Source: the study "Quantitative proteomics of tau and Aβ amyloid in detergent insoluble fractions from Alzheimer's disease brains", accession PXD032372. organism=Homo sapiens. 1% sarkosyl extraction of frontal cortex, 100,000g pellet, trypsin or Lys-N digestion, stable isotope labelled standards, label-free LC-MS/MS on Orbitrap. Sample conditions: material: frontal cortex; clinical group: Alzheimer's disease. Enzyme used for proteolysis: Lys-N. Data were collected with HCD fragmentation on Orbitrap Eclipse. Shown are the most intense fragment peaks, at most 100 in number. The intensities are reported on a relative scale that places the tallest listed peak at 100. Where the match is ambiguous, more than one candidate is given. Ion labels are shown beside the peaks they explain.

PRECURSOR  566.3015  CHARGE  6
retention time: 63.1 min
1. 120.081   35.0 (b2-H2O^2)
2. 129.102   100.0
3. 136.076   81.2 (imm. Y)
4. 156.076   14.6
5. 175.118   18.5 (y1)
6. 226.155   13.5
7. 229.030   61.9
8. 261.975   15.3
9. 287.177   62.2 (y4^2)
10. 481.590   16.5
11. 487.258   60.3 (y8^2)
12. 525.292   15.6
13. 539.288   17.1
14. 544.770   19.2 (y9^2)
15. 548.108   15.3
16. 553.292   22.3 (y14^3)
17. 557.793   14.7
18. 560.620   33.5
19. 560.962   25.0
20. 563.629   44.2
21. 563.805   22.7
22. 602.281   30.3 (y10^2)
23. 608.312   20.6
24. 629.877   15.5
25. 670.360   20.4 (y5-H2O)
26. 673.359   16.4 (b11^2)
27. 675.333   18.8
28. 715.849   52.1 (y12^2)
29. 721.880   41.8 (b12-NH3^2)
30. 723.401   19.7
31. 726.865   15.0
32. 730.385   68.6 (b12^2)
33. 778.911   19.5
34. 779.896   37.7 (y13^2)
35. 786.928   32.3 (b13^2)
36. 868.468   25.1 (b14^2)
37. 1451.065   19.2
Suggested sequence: KQDRITRYQGVNLYVKNLDDGIDDERLR [probable]
Mods: none | Calculated monoisotopic mass: 3391.7597 Da | Error: +1.7 ppm | Matched intensity: 54% | Backbone bonds with an ion: 11 of 27 | Protein match: Polyadenylate-binding protein 1 (PABPC1, P11940) | Location: 284-311 | Stretches of unproven order: K1-V11, N17-L18, G21-D24, E25-L27